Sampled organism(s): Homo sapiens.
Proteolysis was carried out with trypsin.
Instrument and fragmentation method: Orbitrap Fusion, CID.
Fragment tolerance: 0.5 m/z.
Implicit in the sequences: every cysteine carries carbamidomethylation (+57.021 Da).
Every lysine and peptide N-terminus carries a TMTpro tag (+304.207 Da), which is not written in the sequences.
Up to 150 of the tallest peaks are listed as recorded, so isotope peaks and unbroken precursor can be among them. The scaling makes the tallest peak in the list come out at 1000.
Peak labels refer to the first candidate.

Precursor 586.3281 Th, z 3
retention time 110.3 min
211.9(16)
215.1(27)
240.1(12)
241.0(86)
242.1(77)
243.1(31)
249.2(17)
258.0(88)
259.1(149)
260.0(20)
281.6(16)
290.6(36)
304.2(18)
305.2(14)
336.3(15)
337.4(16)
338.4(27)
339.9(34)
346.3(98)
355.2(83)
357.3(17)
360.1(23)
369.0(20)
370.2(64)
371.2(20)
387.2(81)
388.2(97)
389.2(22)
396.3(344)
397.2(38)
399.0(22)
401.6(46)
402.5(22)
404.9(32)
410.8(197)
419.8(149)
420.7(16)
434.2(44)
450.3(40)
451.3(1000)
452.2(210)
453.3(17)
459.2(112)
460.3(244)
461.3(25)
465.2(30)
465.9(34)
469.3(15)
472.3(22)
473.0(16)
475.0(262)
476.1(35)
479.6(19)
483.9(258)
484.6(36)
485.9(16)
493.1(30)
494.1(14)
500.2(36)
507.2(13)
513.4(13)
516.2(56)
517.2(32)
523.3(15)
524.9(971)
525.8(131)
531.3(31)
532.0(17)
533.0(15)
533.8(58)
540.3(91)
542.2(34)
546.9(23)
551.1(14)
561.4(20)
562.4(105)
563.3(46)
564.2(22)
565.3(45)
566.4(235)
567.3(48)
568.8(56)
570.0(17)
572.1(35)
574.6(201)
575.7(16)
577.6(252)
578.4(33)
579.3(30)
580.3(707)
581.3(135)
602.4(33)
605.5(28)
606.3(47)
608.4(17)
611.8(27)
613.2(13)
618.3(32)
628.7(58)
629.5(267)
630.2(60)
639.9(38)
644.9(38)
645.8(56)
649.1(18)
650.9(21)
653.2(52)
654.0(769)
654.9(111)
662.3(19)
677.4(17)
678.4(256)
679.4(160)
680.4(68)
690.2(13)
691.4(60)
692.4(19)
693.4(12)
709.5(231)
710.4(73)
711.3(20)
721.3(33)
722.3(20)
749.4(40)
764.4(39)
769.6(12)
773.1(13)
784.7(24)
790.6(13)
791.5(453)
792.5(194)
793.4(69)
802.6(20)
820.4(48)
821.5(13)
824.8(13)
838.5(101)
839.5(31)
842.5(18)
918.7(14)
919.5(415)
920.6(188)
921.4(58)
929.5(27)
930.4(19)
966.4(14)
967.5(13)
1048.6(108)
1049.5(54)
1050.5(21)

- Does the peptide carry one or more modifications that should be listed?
  No, none to report.

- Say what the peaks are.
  {"451.3": "y1", "580.3": "y2", "709.5": "y3", "355.2": "y3^2", "838.5": "y4", "419.8": "y4^2", "483.9": "y5^2", "540.3": "y6^2", "434.2": "b1", "565.3": "b2", "678.4": "b3", "791.5": "b4", "396.3": "b4^2", "919.5": "b5", "460.3": "b5^2", "1048.6": "b6", "524.9": "b6^2", "654.0": "b8^2", "562.4": "y2-H2O", "691.4": "y3-H2O", "410.8": "y4-H2O^2", "452.2": "y1 iso1", "563.3": "y2-H2O iso1", "581.3": "y2 iso1", "692.4": "y3-H2O iso1", "710.4": "y3 iso1", "792.5": "b4 iso1", "839.5": "y4 iso1", "920.6": "b5 iso1", "1049.5": "b6 iso1"}

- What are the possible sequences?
  EMLLQEEEK
Estimated probability: 0.99